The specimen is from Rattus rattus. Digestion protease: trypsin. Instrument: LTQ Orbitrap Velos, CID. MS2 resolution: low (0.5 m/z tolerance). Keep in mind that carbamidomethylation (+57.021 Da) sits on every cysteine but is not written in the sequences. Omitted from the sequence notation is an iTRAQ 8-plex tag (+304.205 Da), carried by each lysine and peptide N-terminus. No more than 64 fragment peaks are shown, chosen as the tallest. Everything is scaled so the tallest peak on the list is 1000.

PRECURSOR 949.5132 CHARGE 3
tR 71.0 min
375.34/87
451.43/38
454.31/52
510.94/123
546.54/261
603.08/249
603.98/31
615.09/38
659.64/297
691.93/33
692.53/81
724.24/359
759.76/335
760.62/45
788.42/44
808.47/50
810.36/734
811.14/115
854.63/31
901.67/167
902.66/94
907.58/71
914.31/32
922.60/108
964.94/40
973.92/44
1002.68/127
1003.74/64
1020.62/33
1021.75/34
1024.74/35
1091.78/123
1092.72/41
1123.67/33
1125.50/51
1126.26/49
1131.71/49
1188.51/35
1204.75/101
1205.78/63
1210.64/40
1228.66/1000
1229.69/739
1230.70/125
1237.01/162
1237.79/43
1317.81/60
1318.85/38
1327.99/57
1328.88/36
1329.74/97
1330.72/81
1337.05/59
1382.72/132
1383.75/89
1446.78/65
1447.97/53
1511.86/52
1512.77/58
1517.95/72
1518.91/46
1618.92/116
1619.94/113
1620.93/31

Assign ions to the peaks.
375.34 is y3 | 451.43 is y8(2+) | 510.94 is b7(2+) | 546.54 is b8(2+) | 603.08 is b9(2+) | 615.09 is y11(2+) | 659.64 is b10(2+) | 724.24 is b11(2+) | 759.76 is b12(2+) | 808.47 is b5 | 810.36 is b13(2+) | 901.67 is y8 | 902.66 is y8 13C | 907.58 is b6 | 1002.68 is y9 | 1003.74 is y9 13C | 1020.62 is b7 | 1091.78 is b8 | 1092.72 is b8 13C | 1131.71 is y10 | 1204.75 is b9 | 1205.78 is b9 13C | 1210.64 is y11-H2O | 1228.66 is y11 | 1229.69 is y11 13C | 1237.01 is b21(2+) | 1317.81 is b10 | 1318.85 is b10 13C | 1327.99 is b23-H2O(2+) | 1329.74 is y12 | 1330.72 is y12 13C | 1337.05 is b23(2+) | 1382.72 is y13-H2O | 1383.75 is y13-H2O 13C | 1446.78 is b11 | 1447.97 is b11 13C | 1511.86 is y14-H2O | 1512.77 is y14-NH3 | 1517.95 is b12 | 1518.91 is b12 13C | 1618.92 is b13 | 1619.94 is b13 13C

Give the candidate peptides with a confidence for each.
M(ox)GVEAVLALLEATPETPACVVSLR (prob. 99%)

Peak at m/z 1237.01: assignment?
At m/z 1237.01: b21(2+), corresponding to the first 21 residues (MGVEAVLALLEATPETPACVV), charge 2+.

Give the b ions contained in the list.
b5, b6, b7, b8, b9, b10, b11, b12, b13, b21 and b23.

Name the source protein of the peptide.
ATP-dependent 6-phosphofructokinase, platelet type (Pfkp, P47860, Rattus norvegicus), residues 325 to 348.

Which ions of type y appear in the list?
y3, y8, y9, y10, y11 and y12.